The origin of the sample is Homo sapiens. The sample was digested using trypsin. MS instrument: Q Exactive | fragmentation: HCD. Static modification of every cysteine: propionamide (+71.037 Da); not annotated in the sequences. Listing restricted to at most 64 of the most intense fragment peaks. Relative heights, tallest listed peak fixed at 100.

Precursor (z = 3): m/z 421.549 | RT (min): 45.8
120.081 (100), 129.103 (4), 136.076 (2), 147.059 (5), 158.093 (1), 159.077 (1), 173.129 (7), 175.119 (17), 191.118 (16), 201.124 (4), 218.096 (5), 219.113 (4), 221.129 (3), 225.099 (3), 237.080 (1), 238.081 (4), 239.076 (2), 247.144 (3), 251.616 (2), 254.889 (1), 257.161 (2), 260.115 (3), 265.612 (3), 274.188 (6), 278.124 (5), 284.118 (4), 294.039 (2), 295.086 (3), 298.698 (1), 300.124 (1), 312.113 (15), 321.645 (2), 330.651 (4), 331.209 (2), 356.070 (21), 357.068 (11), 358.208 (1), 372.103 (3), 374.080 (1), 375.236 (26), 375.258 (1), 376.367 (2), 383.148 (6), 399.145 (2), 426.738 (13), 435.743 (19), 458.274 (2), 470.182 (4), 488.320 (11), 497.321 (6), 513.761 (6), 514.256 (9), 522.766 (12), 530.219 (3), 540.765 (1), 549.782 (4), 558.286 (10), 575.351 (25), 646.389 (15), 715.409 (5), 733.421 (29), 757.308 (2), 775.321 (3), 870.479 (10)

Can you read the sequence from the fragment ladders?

Precursor (3+) at m/z 421.549: neutral mass 1261.625 Da.

With water plus a proton (19.018) as the starting point, the y ladder from the C-terminus reads:
y1 175.119: +156.101 = R
y2 274.188: +99.069 = V
y3 375.236: +101.048 = T
y4 488.320: +113.084 = L/I
y5 575.351: +87.031 = S
y6 646.389: +71.038 = A
y7 733.421: +87.032 = S
y8 870.479: +137.058 = H
How far from the last y ion to MH+? 392.15 = a gap that this step does not resolve

b-ion series, N-terminus onward, starting at 1.007 (a proton):
b2 219.113: +218.106 = maybe A + F; order not shown
b4 530.219: +311.106 = maybe C(+71.04) + H; order not shown
b? 775.321: +245.102 = maybe A + C(+71.04), or M + N; order not shown

b 219.113 plus y 870.479 differs from the neutral mass plus two protons by 174.05 = C(+71.04)

Result: [218.106 Da]CHSASLTVR, incomplete where a mass is shown. Read L as L or I.

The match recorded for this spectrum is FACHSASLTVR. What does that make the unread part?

218.106 = FA (calculated 218.106)
Calculated mass 1261.624 Da; observed 1261.625 Da.

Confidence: 99%
Interpreted peaks: 120.08 imm. F, 158.09 y1-NH3, 159.08 internal SA, 173.13 internal SL-CO, 175.12 y1, 191.12 a2, 201.12 internal SL, 219.11 b2, 225.10 internal HS, 257.16 y2-NH3, 265.61 b4++, 274.19 y2, 284.12 internal CH-CO, 300.12 b5-H2O++, 312.11 internal CH, 358.21 y3-NH3, 375.24 y3, 383.15 internal ACH, 399.15 internal CHS, 426.74 y8-H2O++, 435.74 y8++, 470.18 internal ACHS, 488.32 y4, 513.76 y9-H2O++, 514.26 y9-NH3++, 522.77 y9++, 530.22 b4, 558.29 y10++, 575.35 y5, 646.39 y6, 715.41 y7-H2O, 733.42 y7, 757.31 b7-H2O, 775.32 b7, 870.48 y8